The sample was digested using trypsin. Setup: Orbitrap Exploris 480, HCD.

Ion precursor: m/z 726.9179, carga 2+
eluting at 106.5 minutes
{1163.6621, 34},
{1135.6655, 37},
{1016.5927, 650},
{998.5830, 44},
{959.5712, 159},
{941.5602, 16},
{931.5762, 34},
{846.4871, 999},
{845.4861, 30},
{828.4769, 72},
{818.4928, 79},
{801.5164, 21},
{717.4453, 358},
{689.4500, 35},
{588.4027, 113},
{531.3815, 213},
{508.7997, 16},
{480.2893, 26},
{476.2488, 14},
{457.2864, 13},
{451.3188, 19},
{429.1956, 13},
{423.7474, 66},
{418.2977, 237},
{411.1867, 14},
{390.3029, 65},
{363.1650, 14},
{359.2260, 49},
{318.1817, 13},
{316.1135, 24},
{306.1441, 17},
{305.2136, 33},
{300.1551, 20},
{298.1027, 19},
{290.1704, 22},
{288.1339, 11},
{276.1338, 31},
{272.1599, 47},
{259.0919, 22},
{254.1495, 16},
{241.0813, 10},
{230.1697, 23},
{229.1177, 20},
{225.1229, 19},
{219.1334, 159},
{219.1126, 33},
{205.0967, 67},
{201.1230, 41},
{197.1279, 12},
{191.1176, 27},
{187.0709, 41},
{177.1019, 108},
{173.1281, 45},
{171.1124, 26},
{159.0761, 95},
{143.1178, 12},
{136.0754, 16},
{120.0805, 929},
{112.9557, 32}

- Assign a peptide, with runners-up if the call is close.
  * (tmtpro)-ILGEELGFASL, 99%

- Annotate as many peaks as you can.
  imm. F 120.0805 | internal LG-CO 143.1178 | internal AS 159.0761 | internal LG 171.1124 | internal GF-CO 177.1019 | internal GE 187.0709 | internal FA-CO 191.1176 | y2-H2O 201.1230 | internal GF 205.0967 | internal FA 219.1126 | y2 219.1334 | internal EE-H2O 241.0813 | internal EE 259.0919 | y3-H2O 272.1599 | internal GFA 276.1338 | internal FAS-H2O 288.1339 | y3 290.1704 | internal GEE-H2O 298.1027 | internal LGE 300.1551 | intact tag 305.2136 | internal FAS 306.1441 | internal GEE 316.1135 | internal LGF 318.1817 | internal GFAS 363.1650 | a1 390.3029 | b1 418.2977 | internal LGEE 429.1956 | y5-H2O 476.2488 | b2 531.3815 | b3 588.4027 | a4 689.4500 | b4 717.4453 | a5 818.4928 | b5-H2O 828.4769 | b5 846.4871 | a6 931.5762 | b6-H2O 941.5602 | b6 959.5712 | b7-H2O 998.5830 | b7 1016.5927 | a8 1135.6655 | b8 1163.6621

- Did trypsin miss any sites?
  None.